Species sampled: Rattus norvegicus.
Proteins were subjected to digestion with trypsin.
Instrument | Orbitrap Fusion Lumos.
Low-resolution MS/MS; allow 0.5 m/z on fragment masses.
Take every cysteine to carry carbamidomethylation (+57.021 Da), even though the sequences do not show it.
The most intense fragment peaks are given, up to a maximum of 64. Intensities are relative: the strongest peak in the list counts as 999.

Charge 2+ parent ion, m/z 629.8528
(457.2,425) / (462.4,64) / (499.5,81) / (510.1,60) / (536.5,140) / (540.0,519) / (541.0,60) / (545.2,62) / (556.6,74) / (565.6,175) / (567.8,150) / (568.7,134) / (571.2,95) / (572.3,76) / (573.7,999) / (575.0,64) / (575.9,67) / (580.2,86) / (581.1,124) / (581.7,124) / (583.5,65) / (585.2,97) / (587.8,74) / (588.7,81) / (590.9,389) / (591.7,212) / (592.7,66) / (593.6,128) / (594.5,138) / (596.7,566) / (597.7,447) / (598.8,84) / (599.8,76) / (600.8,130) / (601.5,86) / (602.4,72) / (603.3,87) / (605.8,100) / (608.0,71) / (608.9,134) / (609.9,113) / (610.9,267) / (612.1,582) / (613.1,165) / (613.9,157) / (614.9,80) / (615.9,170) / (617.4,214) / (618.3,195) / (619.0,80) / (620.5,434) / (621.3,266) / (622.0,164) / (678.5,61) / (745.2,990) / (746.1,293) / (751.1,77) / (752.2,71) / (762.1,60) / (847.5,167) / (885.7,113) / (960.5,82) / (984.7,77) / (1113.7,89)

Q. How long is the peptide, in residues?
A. It has 11 residues.

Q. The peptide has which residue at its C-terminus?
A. Lysine, K.

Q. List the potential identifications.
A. IGQLSEKEVQK
Confidence: confident, 99%

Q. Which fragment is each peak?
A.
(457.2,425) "?" / (462.4,64) "?" / (499.5,81) "b5" / (510.1,60) "?" / (536.5,140) "?" / (540.0,519) "?" / (541.0,60) "?" / (545.2,62) "?" / (556.6,74) "?" / (565.6,175) "?" / (567.8,150) "?" / (568.7,134) "?" / (571.2,95) "?" / (572.3,76) "?" / (573.7,999) "y10 2+" / (575.0,64) "?" / (575.9,67) "?" / (580.2,86) "?" / (581.1,124) "?" / (581.7,124) "?" / (583.5,65) "?" / (585.2,97) "?" / (587.8,74) "?" / (588.7,81) "?" / (590.9,389) "?" / (591.7,212) "?" / (592.7,66) "?" / (593.6,128) "?" / (594.5,138) "?" / (596.7,566) "?" / (597.7,447) "?" / (598.8,84) "?" / (599.8,76) "?" / (600.8,130) "?" / (601.5,86) "?" / (602.4,72) "?" / (603.3,87) "?" / (605.8,100) "?" / (608.0,71) "?" / (608.9,134) "?" / (609.9,113) "?" / (610.9,267) "?" / (612.1,582) "?" / (613.1,165) "?" / (613.9,157) "?" / (614.9,80) "?" / (615.9,170) "?" / (617.4,214) "?" / (618.3,195) "?" / (619.0,80) "?" / (620.5,434) "precursor-H2O 2+" / (621.3,266) "?" / (622.0,164) "?" / (678.5,61) "?" / (745.2,990) "?" / (746.1,293) "?" / (751.1,77) "?" / (752.2,71) "?" / (762.1,60) "?" / (847.5,167) "y7" / (885.7,113) "?" / (960.5,82) "y8" / (984.7,77) "b9" / (1113.7,89) "?"

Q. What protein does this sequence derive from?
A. Nexilin (Nexn, Q9Z2J4), residues 435 to 445 (not unique: other genes encoding it, 1).

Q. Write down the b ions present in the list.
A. b5 and b9.